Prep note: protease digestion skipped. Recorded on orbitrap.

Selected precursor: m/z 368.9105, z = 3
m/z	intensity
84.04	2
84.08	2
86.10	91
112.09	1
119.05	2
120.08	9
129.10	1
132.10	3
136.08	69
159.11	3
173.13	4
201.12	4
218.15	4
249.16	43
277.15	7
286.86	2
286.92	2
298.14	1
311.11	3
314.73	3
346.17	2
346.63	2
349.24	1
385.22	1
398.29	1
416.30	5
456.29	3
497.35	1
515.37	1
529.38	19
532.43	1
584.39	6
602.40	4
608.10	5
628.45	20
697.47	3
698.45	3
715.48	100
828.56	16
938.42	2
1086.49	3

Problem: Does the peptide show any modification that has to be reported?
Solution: No, none to report.

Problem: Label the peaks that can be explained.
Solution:
m/z 132.10: y1 +I
m/z 416.30: y3 +RK
m/z 529.38: y4 +I
m/z 628.45: y5 +V
m/z 314.73: y5(2+)
m/z 715.48: y6 +S
m/z 828.56: y7 +L
m/z 277.15: b2 +LY
m/z 398.29: y3-H2O
m/z 697.47: y6-H2O
m/z 698.45: y6-NH3
m/z 349.24: y6-H2O(2+)
m/z 249.16: a2
m/z 173.13: internal LS-CO
m/z 201.12: internal LS
m/z 456.29: internal SVIR
m/z 497.35: internal VIRK
m/z 84.08: imm(K-NH3)
m/z 86.10: imm(L/I)
m/z 112.09: imm(R-NH3)
m/z 136.08: imm(Y)

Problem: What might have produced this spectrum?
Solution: LYLSVIRKI [almost certain, 99%]

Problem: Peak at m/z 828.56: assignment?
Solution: Assignment for m/z 828.56: y7, i.e. the last 7 residues (LSVIRKI), charge 1+.